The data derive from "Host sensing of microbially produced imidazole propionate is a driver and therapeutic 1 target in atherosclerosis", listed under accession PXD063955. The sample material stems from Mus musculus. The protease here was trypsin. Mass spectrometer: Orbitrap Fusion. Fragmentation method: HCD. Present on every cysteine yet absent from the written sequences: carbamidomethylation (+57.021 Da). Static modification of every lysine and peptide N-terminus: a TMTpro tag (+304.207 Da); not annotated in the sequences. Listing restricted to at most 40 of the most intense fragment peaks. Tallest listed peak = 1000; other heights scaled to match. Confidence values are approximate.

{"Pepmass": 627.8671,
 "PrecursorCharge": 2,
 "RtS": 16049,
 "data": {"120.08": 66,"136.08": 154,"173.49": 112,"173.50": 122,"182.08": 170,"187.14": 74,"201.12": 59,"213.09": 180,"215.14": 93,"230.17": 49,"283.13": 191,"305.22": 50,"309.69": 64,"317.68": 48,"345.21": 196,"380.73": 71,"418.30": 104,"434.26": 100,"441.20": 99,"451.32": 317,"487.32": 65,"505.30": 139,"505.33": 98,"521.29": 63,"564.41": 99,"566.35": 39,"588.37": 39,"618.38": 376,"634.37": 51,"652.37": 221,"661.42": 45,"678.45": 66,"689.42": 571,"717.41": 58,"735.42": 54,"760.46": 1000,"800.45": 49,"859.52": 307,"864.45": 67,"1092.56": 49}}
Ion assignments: 182.08 -> y1, 283.13 -> y2, 434.26 -> b1, 505.30 -> b2, 618.38 -> b3, 689.42 -> b4, 760.46 -> b5, 859.52 -> b6, 661.42 -> a4, 187.14 -> LT-CO internal, 215.14 -> LT internal, 136.08 -> immonium Y, 305.22 -> cleaved tag
Sequence: EALAAVLTY - 0.99
Mods: only the fixed ones
Error: +0.4 ppm
Intensity explained: 57%
Bonds covered: 8 of 8
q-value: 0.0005
Protein match: Protein transport protein Sec31A (Sec31a, Q3UPL0)
Protein positions: 650-658
Species: Mus musculus
Precursor neutral mass: 1253.720 Da
Residues the ladder does not order: none